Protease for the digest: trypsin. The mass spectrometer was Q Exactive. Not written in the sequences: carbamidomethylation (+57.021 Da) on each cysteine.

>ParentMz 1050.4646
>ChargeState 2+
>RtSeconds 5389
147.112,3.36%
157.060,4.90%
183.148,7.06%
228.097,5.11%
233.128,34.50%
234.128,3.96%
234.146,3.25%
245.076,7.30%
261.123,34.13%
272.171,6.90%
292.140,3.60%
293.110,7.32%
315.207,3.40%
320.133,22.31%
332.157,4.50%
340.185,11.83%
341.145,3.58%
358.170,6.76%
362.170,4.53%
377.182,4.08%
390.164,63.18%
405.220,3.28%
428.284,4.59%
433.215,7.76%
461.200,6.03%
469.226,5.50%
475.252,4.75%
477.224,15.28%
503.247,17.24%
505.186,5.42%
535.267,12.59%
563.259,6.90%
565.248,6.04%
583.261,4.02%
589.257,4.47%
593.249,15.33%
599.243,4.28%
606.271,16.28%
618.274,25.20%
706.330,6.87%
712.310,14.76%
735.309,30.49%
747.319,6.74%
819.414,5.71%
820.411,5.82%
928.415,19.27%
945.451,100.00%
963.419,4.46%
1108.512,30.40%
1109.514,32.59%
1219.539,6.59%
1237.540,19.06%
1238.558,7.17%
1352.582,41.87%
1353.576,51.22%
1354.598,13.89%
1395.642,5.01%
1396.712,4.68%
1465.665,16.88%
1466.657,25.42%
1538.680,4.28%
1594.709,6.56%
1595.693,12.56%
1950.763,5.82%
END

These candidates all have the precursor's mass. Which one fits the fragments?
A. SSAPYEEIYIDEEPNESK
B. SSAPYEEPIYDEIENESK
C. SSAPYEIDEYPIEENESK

Choice C (SSAPYEIDEYPIEENESK). For the b and y ions, the match counts are 6 for A, 7 for B and 12 for C.

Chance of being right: 0.99
Peak identities:
ion	m/z
y1	147.112
y2	234.146
y4	477.224
y5	606.271
y6	735.309
y8	945.451
y9	1108.512
y10	1237.540
y11	1352.582
y12	1465.665
y13	1594.709
y16^2+	963.419
y5-NH3	589.257
y8-NH3	928.415
y10-H2O	1219.539
b2-H2O	157.060
b3-H2O	228.097
internal APY	332.157
internal PIE	340.185
internal PYE	390.164
internal APYE	461.200
internal PIEE	469.226
internal PYEI	503.247
internal PYEID	618.274
internal PIEENE	712.310
internal PYEIDE	747.319
y9 iso1	1109.514
y11 iso1	1353.576
y12 iso1	1466.657